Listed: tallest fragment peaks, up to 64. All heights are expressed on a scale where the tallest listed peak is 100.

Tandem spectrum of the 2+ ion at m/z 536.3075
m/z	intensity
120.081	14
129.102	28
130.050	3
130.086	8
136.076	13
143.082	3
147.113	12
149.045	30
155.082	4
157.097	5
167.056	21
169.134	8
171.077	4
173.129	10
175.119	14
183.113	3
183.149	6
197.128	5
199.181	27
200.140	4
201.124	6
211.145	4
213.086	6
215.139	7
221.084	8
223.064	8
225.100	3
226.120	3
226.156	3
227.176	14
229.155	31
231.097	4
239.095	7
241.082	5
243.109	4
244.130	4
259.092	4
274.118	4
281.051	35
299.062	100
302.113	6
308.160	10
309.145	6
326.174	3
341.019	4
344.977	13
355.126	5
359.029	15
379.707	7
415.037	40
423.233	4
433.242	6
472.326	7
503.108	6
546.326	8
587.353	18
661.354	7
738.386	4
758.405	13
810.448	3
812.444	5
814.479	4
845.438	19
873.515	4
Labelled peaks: [(129.102, "y1-H2O"), (130.086, "y1-NH3"), (147.113, "y1"), (199.181, "a2"), (200.140, "y2-H2O"), (201.124, "y2-NH3"), (227.176, "b2"), (379.707, "y8++"), (433.242, "y5"), (546.326, "y6"), (661.354, "y7"), (758.405, "y8"), (845.438, "y9")]
Proposed sequence: LLSPDLGGTAK (high)
Modified residues: none | Formula: C47H82N12O16 | Theoretical neutral mass: 1070.5972 Da | Matched intensity: 23% | Bonds covered: 6 of 10 | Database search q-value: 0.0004 | Protein match: Homoisocitrate dehydrogenase (LYS12, A0ABP0ARD2) | Protein positions: 342-352 | Precursor neutral mass: 1070.600 Da | Residues whose order the peaks leave open: G7-A10

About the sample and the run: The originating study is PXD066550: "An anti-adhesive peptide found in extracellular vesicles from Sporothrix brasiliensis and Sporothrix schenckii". Biological source: Sporothrix sp. Digestion enzyme: trypsin. Instrument: Orbitrap Exploris 480, HCD.